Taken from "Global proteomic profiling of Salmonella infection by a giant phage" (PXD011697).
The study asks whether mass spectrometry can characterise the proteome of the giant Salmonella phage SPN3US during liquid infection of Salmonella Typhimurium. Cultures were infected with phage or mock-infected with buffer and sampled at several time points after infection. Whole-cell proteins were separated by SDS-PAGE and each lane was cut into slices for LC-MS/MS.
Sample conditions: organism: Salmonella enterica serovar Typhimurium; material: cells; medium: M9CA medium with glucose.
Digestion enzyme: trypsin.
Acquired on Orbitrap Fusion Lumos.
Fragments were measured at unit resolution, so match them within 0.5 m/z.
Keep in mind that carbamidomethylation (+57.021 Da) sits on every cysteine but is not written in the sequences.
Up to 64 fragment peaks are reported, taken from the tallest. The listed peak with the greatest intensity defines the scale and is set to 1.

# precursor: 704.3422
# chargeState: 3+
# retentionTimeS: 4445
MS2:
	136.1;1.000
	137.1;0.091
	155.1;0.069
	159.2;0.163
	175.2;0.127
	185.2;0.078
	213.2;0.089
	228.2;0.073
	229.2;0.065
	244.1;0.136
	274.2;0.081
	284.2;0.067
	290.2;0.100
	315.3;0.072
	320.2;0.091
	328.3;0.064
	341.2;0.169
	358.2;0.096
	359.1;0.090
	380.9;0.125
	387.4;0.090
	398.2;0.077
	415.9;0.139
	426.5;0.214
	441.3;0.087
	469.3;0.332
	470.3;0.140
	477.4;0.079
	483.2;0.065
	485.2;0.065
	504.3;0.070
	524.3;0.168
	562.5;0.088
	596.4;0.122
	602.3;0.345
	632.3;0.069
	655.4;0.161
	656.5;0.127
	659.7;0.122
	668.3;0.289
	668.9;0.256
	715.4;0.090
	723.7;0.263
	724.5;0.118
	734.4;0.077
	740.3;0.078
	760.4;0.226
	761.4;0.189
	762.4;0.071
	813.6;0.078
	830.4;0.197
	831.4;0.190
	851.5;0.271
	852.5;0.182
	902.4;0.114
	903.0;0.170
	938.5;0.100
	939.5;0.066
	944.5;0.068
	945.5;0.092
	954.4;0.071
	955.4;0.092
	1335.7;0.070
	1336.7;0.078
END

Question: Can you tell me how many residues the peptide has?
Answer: It has 19 residues.

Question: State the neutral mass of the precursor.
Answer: Computed: 2110.005 Da. Method: (m/z − 1.00728) × 3.

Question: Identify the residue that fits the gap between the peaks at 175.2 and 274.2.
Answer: Peak-to-peak difference 99.0; matches valine (V), residue mass 99.1.

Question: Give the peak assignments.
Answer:
imm. Y: 136.1
imm. W: 159.2
y1: 175.2
y2: 274.2
b3-18: 290.2
y5^2: 328.3
y3: 387.4
y7^2: 426.5
y4: 524.3
y10^2: 562.5
y16^3: 602.3
y5: 655.4
y12^2: 668.3
y7: 851.5
y7+i: 852.5
y16^2: 902.4
y8: 938.5
y8+i: 939.5
y12: 1335.7

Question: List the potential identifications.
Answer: GSYPGWQPDANSPVMHLVR (firm, 99%)

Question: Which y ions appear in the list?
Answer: y1, y2, y3, y4, y5, y7, y8, y10, y12 and y16.

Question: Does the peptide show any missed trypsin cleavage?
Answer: Count: 0.

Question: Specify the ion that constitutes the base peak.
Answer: Peak m/z 136.1 -> imm. Y: the immonium ion of tyrosine.

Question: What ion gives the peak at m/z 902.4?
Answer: Ion: y16^2. m/z: 902.4. Corresponds to the last 16 residues (PGWQPDANSPVMHLVR), charge 2+.